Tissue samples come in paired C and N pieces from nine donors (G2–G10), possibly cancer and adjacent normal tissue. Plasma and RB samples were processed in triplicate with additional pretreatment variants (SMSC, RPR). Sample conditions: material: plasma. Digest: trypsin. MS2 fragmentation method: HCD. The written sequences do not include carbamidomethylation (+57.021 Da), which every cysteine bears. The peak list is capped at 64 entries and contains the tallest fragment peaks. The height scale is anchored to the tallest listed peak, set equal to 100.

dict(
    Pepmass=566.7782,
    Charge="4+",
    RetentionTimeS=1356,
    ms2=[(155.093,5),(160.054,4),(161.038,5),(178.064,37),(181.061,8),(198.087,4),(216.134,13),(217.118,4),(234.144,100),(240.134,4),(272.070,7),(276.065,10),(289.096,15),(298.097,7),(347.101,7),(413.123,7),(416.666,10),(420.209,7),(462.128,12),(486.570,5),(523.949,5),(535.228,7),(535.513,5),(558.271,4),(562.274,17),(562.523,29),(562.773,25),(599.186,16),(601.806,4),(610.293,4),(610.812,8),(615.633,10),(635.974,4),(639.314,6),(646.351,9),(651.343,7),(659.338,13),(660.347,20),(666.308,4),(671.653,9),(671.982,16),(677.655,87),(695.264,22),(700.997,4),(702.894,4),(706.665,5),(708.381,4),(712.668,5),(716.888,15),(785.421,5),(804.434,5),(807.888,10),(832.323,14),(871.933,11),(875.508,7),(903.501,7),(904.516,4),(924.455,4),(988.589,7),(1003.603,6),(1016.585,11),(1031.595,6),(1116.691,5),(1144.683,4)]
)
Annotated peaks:
216.134 → y2-H2O
217.118 → y2-NH3
234.144 → y2
272.070 → b2-NH3
276.065 → CD internal
289.096 → b2
298.097 → HC internal
347.101 → CDA internal
413.123 → HCD internal
416.666 → y7++
420.209 → y4
462.128 → CDAD internal
523.949 → b14+++
562.274 → parent-H2O++++
562.523 → parent-NH3++++
562.773 → parent-NH3++++ isotope
601.806 → b11-H2O++
610.812 → b11++
615.633 → b16+++
639.314 → b17+++
651.343 → b12-H2O++
659.338 → y18+++
660.347 → b12++
677.655 → b18+++
695.264 → y6
706.665 → b19+++
708.381 → b13-NH3++
716.888 → b13++
785.421 → b14++
832.323 → y7
924.455 → y17++
What it could be:
* CQKGFVLRGSSVIHCDADSK [99%]
Mods: only the fixed ones | Calculated mass: 2263.0838 Da | Intensity explained: 67% | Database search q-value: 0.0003 | Observed mass: 2263.084 Da | Order taken from the database: C1-Q2, G4-S11, C15-D16